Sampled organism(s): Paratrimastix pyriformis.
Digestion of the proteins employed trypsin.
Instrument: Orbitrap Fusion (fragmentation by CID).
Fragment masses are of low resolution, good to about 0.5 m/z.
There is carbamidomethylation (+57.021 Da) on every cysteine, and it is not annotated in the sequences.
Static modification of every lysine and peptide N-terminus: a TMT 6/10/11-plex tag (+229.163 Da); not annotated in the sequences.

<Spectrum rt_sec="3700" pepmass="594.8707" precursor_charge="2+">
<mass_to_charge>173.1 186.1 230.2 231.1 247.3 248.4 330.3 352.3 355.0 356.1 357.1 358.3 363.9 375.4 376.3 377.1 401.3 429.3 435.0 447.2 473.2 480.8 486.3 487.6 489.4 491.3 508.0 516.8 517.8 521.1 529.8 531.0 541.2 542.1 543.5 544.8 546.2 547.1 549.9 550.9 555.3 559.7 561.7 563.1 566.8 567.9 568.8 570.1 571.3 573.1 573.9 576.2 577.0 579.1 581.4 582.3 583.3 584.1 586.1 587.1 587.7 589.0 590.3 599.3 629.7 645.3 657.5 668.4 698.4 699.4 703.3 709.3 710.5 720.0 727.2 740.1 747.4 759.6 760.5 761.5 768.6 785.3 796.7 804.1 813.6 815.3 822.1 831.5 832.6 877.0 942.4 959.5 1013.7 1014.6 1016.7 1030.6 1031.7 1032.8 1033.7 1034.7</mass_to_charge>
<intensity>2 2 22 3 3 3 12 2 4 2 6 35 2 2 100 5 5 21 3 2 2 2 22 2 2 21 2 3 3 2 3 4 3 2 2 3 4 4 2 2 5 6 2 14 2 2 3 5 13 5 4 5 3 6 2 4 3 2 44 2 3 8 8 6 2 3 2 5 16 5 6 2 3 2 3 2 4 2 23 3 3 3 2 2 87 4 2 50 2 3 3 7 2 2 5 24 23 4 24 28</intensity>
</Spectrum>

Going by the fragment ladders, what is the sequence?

With a charge of 2+, the precursor at m/z 594.8707 amounts to 1187.727 Da as a neutral molecule.

The y series goes from the C-terminus, and its starting value is water plus a proton (19.018):
y1 376.3: +357.3 = K(+229.16)
y2 491.3: +115.0 = D
y3 590.3: +99.0 = V
y5 760.5: +170.2 = a gap that fits A + V, or G + L/I (order open)
y6 831.5: +71.0 = A
Delta (MH+ - last y): 357.2 = Q with the terminal +229.16

b series, N-terminal residue first, counted from a proton (1.007):
b1 358.3: +357.3 = Q with the terminal +229.16
b2 429.3: +71.0 = A
b3 486.3: +57.0 = G
b4 599.3: +113.0 = L/I
b5 698.4: +99.1 = V
b6 813.6: +115.2 = D
Going from the last b ion to the whole peptide (MH+ minus water): 357.1 = K(+229.16)

Matched to QAGIVDK, 1187.728 Da calc. The masses do not tell L from I, so that choice is not read from the ladders.

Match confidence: firm, 99%
Explained peaks:
a(1)+: 330.3
b(1)+: 358.3
y(1)+: 376.3
a(2)+: 401.3
b(2)+: 429.3
b(3)+: 486.3
y(2)+: 491.3
b(4)-H2O+: 581.4
b(4)-NH3+: 582.3
p-H2O++: 586.1
y(3)+: 590.3
b(4)+: 599.3
b(5)+: 698.4
b(5)+ iso1: 699.4
y(5)+: 760.5
y(5)+ iso1: 761.5
b(6)+: 813.6
y(6)+: 831.5
y(6)+ iso1: 832.6